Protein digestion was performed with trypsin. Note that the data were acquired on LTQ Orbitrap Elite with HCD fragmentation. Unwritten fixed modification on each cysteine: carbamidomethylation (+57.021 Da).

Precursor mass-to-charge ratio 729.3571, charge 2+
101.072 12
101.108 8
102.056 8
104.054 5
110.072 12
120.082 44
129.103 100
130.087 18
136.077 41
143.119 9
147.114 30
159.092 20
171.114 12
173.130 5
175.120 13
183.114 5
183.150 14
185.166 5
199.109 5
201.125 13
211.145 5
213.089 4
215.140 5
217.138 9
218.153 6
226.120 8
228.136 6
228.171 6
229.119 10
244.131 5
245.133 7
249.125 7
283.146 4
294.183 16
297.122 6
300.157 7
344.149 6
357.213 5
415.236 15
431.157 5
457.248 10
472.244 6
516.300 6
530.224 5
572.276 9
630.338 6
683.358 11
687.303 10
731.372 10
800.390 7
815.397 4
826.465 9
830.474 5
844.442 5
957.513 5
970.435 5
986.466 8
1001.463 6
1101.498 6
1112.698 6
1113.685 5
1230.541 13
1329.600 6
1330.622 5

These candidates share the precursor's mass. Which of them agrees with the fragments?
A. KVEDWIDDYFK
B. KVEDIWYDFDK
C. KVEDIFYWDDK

Candidate A.

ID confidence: high, 99%
Identified fragments: 129.103 -> y1-H2O, 120.082 -> immonium F, 136.077 -> immonium Y, 147.114 -> y1, 159.092 -> immonium W, 130.087 -> y1-NH3, 294.183 -> y2, 1230.541 -> y9, 201.125 -> internal VE-CO, 229.119 -> internal VE, 687.303 -> y5, 457.248 -> y3, 572.276 -> y4, 102.056 -> immonium E, 101.108 -> a1, 986.466 -> y7, 800.390 -> y6, 472.244 -> b4, 1101.498 -> y8, 1329.600 -> y10, 228.171 -> b2, 1001.463 -> b8, 344.149 -> internal VED, 431.157 -> internal EDW, 357.213 -> b3, 530.224 -> internal VEDW, 211.145 -> b2-NH3